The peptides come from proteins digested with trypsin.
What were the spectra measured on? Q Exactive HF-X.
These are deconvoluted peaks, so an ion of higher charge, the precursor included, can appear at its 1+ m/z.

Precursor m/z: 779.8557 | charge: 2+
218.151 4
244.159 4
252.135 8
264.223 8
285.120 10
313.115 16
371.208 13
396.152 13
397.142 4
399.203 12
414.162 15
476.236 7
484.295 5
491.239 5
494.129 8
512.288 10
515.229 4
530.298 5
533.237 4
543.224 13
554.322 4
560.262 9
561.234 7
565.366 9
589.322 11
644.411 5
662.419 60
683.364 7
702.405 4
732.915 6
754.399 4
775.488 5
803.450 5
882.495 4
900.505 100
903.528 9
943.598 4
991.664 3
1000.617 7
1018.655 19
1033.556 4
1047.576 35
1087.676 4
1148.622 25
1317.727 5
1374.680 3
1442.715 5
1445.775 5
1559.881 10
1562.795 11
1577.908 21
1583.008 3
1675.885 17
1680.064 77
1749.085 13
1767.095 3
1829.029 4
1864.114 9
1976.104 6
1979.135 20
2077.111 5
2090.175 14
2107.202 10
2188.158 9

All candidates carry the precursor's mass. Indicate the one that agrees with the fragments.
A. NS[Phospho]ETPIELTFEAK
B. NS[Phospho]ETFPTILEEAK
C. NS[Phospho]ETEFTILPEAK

B. The b and y ions that match come to 3 for A, 8 for B and 3 for C.

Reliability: 99%
Peak annotations: 900.505: y8+, 1047.576: y9+, 1148.622: y10+, 313.115: b3-H3PO4+, 414.162: b4-H3PO4+, 589.322: y5+, 494.129: b4-H2O+, 561.234: b5-H3PO4+, 476.236: y4+, 683.364: internal PTILEE, 803.450: y7+, 554.322: internal PTILE, 218.151: y2+, 882.495: y8-H2O+, 702.405: y6+